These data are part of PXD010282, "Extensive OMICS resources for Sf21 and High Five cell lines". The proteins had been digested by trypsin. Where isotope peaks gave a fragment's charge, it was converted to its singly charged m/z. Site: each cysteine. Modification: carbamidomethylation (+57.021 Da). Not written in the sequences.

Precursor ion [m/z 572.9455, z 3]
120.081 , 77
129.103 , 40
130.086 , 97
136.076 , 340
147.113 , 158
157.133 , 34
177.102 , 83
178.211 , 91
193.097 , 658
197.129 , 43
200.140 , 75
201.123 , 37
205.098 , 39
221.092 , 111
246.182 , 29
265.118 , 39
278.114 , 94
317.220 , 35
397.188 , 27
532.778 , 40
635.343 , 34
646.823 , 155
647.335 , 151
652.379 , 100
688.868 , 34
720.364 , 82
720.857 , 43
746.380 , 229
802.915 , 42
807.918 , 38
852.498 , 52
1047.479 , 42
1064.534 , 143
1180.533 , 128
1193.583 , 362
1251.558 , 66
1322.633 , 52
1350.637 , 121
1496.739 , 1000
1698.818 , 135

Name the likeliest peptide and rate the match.
GYGFVEYSRPEDAVK 99%

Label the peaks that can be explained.
m/z 1496.74: y13
m/z 193.10: a2
m/z 1193.58: y10
m/z 136.08: imm Y
m/z 147.11: y1
m/z 646.82: y11++
m/z 1064.53: y9
m/z 221.09: b2
m/z 130.09: y1-NH3
m/z 278.11: b3
m/z 177.10: internal-GF-CO
m/z 720.36: y12++
m/z 120.08: imm F
m/z 129.10: y1-H2O
m/z 532.78: y9++
m/z 205.10: internal-GF
m/z 317.22: y3
m/z 246.18: y2